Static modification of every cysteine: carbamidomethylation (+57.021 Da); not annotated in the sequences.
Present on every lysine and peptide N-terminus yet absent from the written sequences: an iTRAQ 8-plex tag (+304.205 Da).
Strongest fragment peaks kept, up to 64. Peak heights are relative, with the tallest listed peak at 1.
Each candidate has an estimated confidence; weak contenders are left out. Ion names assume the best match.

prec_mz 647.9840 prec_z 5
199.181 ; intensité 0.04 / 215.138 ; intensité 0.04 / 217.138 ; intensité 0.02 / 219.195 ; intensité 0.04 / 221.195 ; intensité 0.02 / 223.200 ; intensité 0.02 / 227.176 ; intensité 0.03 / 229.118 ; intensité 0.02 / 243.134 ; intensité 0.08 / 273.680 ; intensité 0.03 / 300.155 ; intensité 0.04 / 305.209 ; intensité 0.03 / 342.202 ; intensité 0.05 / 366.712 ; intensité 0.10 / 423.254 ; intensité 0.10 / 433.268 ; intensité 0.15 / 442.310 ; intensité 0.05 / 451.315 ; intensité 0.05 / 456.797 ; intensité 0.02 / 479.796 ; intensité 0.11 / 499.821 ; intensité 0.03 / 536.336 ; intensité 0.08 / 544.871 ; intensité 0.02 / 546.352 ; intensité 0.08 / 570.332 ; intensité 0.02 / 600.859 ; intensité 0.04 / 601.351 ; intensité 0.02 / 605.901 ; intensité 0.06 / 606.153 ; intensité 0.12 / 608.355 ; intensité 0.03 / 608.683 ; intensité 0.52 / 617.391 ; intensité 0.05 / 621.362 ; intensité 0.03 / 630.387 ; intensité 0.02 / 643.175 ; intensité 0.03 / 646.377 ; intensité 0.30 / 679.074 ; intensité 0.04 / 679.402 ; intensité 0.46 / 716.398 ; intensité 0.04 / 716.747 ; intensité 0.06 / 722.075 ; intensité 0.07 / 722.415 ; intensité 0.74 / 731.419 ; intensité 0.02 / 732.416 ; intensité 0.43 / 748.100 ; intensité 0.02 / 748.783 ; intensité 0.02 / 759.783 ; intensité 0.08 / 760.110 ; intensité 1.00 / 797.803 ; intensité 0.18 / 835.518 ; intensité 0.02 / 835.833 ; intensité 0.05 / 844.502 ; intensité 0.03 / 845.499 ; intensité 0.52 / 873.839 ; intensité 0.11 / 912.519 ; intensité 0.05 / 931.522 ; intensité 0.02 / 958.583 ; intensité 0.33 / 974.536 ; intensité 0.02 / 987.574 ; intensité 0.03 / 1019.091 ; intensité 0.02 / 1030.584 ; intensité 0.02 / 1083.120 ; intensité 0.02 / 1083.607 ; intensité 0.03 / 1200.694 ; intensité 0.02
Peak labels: [(451.315, "y1 +K"), (442.310, "y2++ +K"), (499.821, "y3++ +D"), (621.362, "y5++ +QD"), (912.519, "y10++"), (608.683, "y10+++"), (646.377, "y11+++ +L"), (679.402, "y12+++ +V"), (1083.120, "y13++ +E"), (722.415, "y13+++"), (760.110, "y14+++ +I"), (797.803, "y15+++ +I"), (873.839, "y17+++ +DL"), (433.268, "b1 +Q"), (546.352, "b2 +L"), (617.391, "b3 +A"), (732.416, "b4 +D"), (845.499, "b5 +L"), (958.583, "b6 +I"), (1200.694, "b8 +IE"), (199.181, "int(LI-CO)"), (215.138, "int(IE-CO)"), (227.176, "int(LI)"), (229.118, "int(DL)"), (243.134, "int(IE)"), (300.155, "int(LAD)"), (342.202, "int(DLI)"), (305.209, "whole tag")]
Proposed peptide: QLADLIIEVLPTRLDQDDKK 99%
PTMs: only the fixed ones | Molecular formula: C123[13C]21H247N36[15N]3O43 | Precursor mass error: -3.7 ppm | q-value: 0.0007 | Source protein: Phosphoribulokinase (Prk, B5Y5F0) | Location: 237-256 | Organism: Phaeodactylum tricornutum

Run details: Source organism: Phaeodactylum tricornutum. Experimental condition: material: cells. For digestion, trypsin was used. The mass spectrometer used for acquisition was LTQ Orbitrap Velos.